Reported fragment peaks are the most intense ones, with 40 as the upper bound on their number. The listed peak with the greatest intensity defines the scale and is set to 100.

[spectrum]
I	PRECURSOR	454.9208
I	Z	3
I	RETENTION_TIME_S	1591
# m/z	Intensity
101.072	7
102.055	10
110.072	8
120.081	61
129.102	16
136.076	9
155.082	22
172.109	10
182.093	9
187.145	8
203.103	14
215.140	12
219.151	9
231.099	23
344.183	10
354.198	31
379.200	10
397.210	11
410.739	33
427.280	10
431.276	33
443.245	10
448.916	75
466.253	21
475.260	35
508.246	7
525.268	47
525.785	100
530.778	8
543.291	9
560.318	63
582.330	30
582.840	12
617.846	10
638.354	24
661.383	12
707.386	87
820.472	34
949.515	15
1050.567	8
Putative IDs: {"QALTELFEQRK": "99%"}
Modified residues: none
Formula: C60H99N17O19
Intensity explained: 88%
Bonds covered: 8 of 10
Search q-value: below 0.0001
From protein: Phenylalanine--tRNA ligase alpha subunit (pheS, Q728R9)
Residues the ladder does not order: Q9-K11
Peak identities: a1 at 101.072; immonium E at 102.055; immonium F at 120.081; y1-H2O at 129.102; a2 at 172.109; b2-H2O at 182.093; LT-CO internal at 187.145; TE-CO internal at 203.103; LT internal at 215.140; TE internal at 231.099; LTE internal at 344.183; y5²⁺ at 354.198; b4-NH3 at 397.210; y6²⁺ at 410.739; y3 at 431.276; p-H2O³⁺ at 448.916; y7-H2O²⁺ at 466.253; y7²⁺ at 475.260; b5-H2O at 525.268; y8²⁺ at 525.785; y4-NH3 at 543.291; y4 at 560.318; y9²⁺ at 582.330; y10²⁺ at 617.846; b6-H2O at 638.354; y5 at 707.386; y6 at 820.472; y7 at 949.515; y8 at 1050.567

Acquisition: Species listed for the study: Nitratidesulfovibrio vulgaris str. Hildenborough and Methanococcus maripaludis S2. Sample conditions: material: whole cells; medium: CCMA medium, anaerobic, 37 °C; time: stationary phase. Digestion: trypsin. Spectra from Orbitrap Exploris 480, fragmentation method HCD.